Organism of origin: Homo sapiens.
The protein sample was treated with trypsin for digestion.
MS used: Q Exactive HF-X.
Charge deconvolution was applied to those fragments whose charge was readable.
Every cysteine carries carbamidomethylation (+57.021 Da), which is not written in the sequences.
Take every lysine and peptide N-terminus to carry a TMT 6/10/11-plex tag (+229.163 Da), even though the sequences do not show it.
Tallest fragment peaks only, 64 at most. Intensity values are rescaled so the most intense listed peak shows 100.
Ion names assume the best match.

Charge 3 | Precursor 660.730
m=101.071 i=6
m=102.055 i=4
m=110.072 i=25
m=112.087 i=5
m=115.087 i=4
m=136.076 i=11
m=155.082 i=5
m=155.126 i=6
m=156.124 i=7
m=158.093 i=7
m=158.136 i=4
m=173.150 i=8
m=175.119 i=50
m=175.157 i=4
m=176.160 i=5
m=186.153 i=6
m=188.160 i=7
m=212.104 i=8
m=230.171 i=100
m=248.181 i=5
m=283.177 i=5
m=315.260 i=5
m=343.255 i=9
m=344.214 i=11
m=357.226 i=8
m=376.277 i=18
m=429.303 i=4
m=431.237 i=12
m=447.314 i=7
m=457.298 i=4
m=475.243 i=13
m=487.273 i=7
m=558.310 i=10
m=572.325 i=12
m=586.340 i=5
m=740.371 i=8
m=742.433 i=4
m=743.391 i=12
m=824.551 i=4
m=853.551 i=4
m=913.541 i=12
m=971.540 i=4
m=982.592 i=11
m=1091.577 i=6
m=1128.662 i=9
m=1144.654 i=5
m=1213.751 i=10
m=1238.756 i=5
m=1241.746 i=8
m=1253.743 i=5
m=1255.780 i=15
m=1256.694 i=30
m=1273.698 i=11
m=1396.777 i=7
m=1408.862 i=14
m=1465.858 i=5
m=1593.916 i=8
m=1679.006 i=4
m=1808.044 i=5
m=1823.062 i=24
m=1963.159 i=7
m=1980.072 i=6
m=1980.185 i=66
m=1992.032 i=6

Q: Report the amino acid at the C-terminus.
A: That is arginine (R).

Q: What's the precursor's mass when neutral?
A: 1979.168 Da, the result of (m/z minus 1.00728) times 3.

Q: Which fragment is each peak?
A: 175.119 = y1 +R, 1238.756 = y8, 1408.862 = y10 +GI, 344.214 = b1 +N, 457.298 = b2 +I, 572.325 = b3 +N(deam), 742.433 = b5 +GI, 971.540 = b7 +TQ, 1465.858 = b9 +HK, 1593.916 = b10 +Q, 158.093 = y1-NH3, 1091.577 = b8-NH3, 429.303 = a2, 1980.185 = parent, 101.071 = Q immonium, 110.072 = H immonium, 112.087 = R-NH3 immonium, 230.171 = intact tag

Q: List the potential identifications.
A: NIN(deam)GITQHKQIVR
How sure: 0.99

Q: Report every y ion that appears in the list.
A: y1, y8 and y10.